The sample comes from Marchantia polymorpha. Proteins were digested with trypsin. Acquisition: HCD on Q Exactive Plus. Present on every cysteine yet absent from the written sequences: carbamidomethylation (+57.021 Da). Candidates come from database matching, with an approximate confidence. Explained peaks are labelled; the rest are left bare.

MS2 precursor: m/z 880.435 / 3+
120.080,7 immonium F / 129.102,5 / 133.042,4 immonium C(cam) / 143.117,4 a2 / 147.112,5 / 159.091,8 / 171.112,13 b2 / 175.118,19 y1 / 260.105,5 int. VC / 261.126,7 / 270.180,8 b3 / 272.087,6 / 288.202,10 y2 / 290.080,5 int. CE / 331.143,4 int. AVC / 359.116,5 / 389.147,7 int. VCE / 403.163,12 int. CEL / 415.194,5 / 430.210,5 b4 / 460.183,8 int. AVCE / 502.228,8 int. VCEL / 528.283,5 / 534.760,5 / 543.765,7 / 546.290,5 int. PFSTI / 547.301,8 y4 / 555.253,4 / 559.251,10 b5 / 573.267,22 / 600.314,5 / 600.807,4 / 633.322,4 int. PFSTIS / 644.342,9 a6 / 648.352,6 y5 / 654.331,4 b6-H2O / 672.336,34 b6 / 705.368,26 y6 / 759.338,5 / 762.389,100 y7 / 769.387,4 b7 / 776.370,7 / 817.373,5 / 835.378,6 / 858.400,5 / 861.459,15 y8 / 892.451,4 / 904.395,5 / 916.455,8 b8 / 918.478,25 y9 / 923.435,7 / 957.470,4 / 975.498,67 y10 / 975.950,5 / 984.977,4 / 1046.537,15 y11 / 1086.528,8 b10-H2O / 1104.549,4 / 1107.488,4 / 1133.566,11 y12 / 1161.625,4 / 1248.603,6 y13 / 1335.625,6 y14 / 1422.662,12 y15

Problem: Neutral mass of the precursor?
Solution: Result 2638.283 Da; calc: (m/z − 1.00728) × 3.

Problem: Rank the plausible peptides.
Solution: VAVCELPFSTISSDSAGGVGGTCVLR
Match confidence: high
Alternatives: n/a

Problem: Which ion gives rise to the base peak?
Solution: The ion observed at m/z 762.389 is y7. It represents the last 7 residues (GGTCVLR), charge 1+.

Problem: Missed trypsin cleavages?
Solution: None.

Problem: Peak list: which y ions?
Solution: y1, y2, y4, y5, y6, y7, y8, y9, y10, y11, y12, y13, y14 and y15.